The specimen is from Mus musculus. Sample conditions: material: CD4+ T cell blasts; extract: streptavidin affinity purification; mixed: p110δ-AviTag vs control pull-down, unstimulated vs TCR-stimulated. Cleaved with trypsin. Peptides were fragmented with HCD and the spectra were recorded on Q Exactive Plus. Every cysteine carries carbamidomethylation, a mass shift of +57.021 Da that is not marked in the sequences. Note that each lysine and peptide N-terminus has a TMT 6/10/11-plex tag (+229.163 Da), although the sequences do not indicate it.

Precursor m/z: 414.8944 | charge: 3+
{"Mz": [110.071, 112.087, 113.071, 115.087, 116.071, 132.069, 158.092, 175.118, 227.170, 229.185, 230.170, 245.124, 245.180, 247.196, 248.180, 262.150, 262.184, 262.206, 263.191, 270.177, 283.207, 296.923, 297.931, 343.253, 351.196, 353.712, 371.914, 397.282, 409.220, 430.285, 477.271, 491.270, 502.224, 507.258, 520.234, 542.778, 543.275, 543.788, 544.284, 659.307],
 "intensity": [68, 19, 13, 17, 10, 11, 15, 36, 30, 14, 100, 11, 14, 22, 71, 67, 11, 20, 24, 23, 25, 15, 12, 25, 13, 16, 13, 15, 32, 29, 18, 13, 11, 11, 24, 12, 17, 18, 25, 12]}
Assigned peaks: whole tag at 230.17; immonium H at 110.07; y2 at 262.15; y1 at 175.12; parent-NH3^3+ at 409.22; b2 at 430.29; b1 at 343.25; y4 at 520.23; immonium R-NH3 at 112.09; b4-NH3^2+ at 353.71; y1-NH3 at 158.09; b6^2+ at 491.27; y5-NH3 at 659.31; y4-H2O at 502.22; y2-NH3 at 245.12
Peptide: LSHREESR 99%
Modifications: only the fixed ones
Chemical formula: C48[13C]4H88N17[15N]O17
Intensity explained: 50%
Backbone bonds with an ion: 5 of 7
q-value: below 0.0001
Protein: Ras-related protein Rab-18 (Rab18, P35293)
Measured neutral mass: 1241.661 Da